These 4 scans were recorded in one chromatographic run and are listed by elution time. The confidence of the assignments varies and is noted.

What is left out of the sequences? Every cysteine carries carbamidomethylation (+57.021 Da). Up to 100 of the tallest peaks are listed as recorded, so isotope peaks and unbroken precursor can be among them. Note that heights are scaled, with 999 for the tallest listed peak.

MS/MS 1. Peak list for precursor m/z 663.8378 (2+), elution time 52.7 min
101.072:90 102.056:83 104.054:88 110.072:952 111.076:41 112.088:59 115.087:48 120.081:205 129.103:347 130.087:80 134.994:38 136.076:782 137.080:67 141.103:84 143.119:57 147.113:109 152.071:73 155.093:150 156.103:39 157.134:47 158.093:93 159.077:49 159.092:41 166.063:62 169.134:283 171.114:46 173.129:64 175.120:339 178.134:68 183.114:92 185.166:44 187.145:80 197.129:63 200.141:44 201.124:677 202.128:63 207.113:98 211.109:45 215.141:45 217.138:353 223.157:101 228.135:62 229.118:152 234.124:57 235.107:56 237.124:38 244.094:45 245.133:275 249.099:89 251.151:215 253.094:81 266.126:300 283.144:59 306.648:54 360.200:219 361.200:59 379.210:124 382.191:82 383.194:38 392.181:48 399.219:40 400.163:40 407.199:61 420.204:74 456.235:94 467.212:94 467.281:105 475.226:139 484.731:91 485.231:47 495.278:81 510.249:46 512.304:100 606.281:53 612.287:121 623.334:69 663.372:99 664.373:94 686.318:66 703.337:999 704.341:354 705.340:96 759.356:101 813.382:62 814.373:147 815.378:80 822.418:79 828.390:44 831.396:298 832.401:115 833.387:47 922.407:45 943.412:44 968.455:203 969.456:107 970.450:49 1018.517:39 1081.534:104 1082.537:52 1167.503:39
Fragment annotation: 101.072 immonium Q, 104.054 immonium M, 110.072 immonium H, 111.076 immonium H 13C, 112.088 immonium R-NH3, 158.093 y1-NH3, 159.092 immonium W, 175.120 y1, 217.138 a2, 245.133 b2, 379.210 internal LHQ, 382.191 internal MLH, 383.194 internal MLH 13C, 420.204 y4, 467.281 a4, 484.731 y8++, 485.231 y8++ 13C, 495.278 b4, 510.249 internal MLHQ, 606.281 y5, 623.334 b5, 703.337 y6, 704.341 y6 13C, 705.340 y6 13C2, 814.373 y7-NH3, 815.378 y7-NH3 13C, 831.396 y7, 832.401 y7 13C, 968.455 y8, 969.456 y8 13C, 1081.534 y9, 1082.537 y9 13C
Peptide: IMLHQPWGGMR via the M+1 peak
Confidence: 0.99
Modified residues: none; Neutral mass: 1325.661 Da (M+1 peak)

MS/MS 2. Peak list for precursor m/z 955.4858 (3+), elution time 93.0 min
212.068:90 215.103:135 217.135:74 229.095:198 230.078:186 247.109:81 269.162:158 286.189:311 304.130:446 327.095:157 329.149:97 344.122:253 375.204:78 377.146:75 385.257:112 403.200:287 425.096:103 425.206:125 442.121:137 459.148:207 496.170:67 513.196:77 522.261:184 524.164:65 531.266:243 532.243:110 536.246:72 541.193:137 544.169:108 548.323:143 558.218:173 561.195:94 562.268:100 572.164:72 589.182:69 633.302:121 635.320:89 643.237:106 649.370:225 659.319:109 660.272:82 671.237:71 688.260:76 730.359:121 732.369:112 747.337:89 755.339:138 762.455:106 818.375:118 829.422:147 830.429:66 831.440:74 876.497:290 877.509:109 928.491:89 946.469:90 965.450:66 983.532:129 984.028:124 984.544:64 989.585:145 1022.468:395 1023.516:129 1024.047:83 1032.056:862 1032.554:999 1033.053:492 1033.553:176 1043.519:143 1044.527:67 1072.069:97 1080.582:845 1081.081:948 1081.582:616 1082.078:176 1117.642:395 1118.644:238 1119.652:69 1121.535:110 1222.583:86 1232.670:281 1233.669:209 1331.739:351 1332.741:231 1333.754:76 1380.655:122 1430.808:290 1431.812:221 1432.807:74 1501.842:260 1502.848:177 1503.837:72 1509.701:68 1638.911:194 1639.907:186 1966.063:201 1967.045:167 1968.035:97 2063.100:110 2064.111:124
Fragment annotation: 215.103 b2, 229.095 internal NN, 230.078 internal DN, 269.162 y2-NH3, 286.189 y2, 329.149 b3, 344.122 internal DNN, 377.146 internal NDF, 385.257 y3, 425.206 internal PPTE, 459.148 internal DNND, 522.261 internal PPPTE, 536.246 internal PTEHA, 541.193 b5-NH3, 548.323 y4, 558.218 b5, 562.268 internal PPTEH, 633.302 internal PPTEHA, 635.320 internal PTEHAV, 649.370 y5, 659.319 internal PPPTEH, 688.260 b6-NH3, 762.455 y6, 876.497 y7, 983.532 y17++, 984.028 y17++ 13C, 989.585 y8, 1032.056 y18++, 1032.554 y18++ 13C, 1033.053 y18++ 13C2, 1033.553 y18++ 13C3, 1072.069 y19-NH3++, 1080.582 y19++, 1081.081 y19++ 13C, 1081.582 y19++ 13C2, 1082.078 y19++ 13C3, 1117.642 y9, 1118.644 y9 13C, 1119.652 y9 13C2, 1232.670 y10, 1233.669 y10 13C, 1331.739 y11, 1332.741 y11 13C, 1333.754 y11 13C2, 1430.808 y12, 1431.812 y12 13C, 1432.807 y12 13C2, 1501.842 y13, 1502.848 y13 13C, 1638.911 y14, 1639.907 y14 13C, 1966.063 y17, 2063.100 y18, 2064.111 y18 13C
Peptide: VDNNDFPPPTEHAVVDQLNLTYVPR[Methyl]
Confidence: 0.90
Modified residues: methylation on R25; Neutral mass: 2863.436 Da

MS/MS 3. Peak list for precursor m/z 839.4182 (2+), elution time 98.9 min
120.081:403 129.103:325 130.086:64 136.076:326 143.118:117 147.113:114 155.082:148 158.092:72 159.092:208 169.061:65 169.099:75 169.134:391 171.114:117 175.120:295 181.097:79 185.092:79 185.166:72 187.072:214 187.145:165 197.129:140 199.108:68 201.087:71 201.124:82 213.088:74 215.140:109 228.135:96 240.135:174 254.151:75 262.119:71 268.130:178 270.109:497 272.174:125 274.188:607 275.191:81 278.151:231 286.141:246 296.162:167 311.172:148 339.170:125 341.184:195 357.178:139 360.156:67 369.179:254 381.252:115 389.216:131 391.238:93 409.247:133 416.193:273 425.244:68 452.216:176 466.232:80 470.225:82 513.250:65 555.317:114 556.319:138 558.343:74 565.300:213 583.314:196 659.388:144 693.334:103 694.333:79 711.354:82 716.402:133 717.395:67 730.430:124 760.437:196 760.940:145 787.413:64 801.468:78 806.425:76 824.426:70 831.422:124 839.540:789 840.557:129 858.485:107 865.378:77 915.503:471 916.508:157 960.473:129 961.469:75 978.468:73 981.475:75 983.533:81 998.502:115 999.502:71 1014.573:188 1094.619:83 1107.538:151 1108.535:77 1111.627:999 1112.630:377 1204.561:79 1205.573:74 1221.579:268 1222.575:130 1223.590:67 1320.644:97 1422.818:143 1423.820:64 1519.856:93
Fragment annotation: 120.081 immonium F, 158.092 y1-NH3, 169.061 b2-H2O, 175.120 y1, 187.072 b2, 228.135 internal GVA, 268.130 b3-H2O, 274.188 y2, 275.191 y2 13C, 286.141 b3, 339.170 b4-H2O, 357.178 b4, 389.216 y3, 716.402 y6, 831.422 y7, 960.473 y8, 961.469 y8 13C, 1107.538 y9, 1108.535 y9 13C, 1204.561 y10-NH3, 1205.573 y10-NH3 13C, 1221.579 y10, 1222.575 y10 13C, 1320.644 y11
Peptide: EGVAVNFEDVIDDVR via the M+1 peak
Confidence: 0.99
Modified residues: none; Neutral mass: 1676.822 Da (M+1 peak)

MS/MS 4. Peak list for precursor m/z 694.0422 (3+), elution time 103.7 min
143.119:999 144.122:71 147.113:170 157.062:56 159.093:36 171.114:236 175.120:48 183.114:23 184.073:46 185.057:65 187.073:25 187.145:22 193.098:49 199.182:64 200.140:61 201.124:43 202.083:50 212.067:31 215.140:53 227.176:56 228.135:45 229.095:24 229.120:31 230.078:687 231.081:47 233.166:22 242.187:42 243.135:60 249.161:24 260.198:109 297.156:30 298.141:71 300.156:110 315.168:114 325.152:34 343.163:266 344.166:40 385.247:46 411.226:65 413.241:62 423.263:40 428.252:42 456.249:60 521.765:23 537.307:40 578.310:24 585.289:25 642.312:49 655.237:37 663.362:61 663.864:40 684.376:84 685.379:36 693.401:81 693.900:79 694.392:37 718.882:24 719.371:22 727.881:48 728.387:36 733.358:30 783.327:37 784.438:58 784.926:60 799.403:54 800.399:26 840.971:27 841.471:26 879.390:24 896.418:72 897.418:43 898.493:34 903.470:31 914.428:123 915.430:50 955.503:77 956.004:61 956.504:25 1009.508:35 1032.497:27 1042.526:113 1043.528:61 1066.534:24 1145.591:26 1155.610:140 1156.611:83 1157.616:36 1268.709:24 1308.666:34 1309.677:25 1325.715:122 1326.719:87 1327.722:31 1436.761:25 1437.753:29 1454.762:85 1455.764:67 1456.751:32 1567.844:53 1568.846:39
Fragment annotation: 143.119 a2, 144.122 a2 13C, 147.113 y1, 171.114 b2, 187.073 internal EG, 199.182 internal IL-CO, 201.124 internal N[Deamidated]I-CO, 202.083 internal NN[Deamidated]-CO, 215.140 internal LE-CO, 227.176 internal IL, 229.120 internal N[Deamidated]I, 230.078 internal NN[Deamidated], 231.081 internal NN[Deamidated] 13C, 242.187 y2-H2O, 243.135 internal LE, 260.198 y2, 300.156 internal LEG, 343.163 internal NN[Deamidated]I, 344.166 internal NN[Deamidated]I 13C, 413.241 internal ILEG, 423.263 y3, 456.249 internal NN[Deamidated]IL, 521.765 y8++, 537.307 y4, 578.310 y9++, 663.362 y11++, 663.864 y11++ 13C, 684.376 y5, 685.379 y5 13C, 718.882 y12-H2O++, 719.371 y12-NH3++, 727.881 y12++, 728.387 y12++ 13C, 799.403 y6, 800.399 y6 13C, 840.971 y14++, 841.471 y14++ 13C, 896.418 y7-H2O, 897.418 y7-H2O 13C, 914.428 y7, 915.430 y7 13C, 955.503 y16++, 956.004 y16++ 13C, 956.504 y16++ 13C2, 1042.526 y8, 1043.528 y8 13C, 1155.610 y9, 1156.611 y9 13C, 1157.616 y9 13C2, 1325.715 y11, 1326.719 y11 13C, 1327.722 y11 13C2, 1436.761 y12-H2O, 1437.753 y12-H2O 13C, 1454.762 y12, 1455.764 y12 13C, 1567.844 y13, 1568.846 y13 13C
Peptide: AVNN[Deamidated]ILEGILKDDFNYIK
Confidence: 0.65
Runners-up: AVN[Deamidated]NILEGILKDDFNYIK (confidence 0.30)
Neutral mass: 2079.105 Da

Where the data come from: Species listed for the study: Candidatus Kuenenia stuttgartensis and Candidatus Brocadia sapporoensis. The sample: material: enrichment culture biomass. Cleaved with trypsin. Note that the data were acquired on Q Exactive with HCD fragmentation.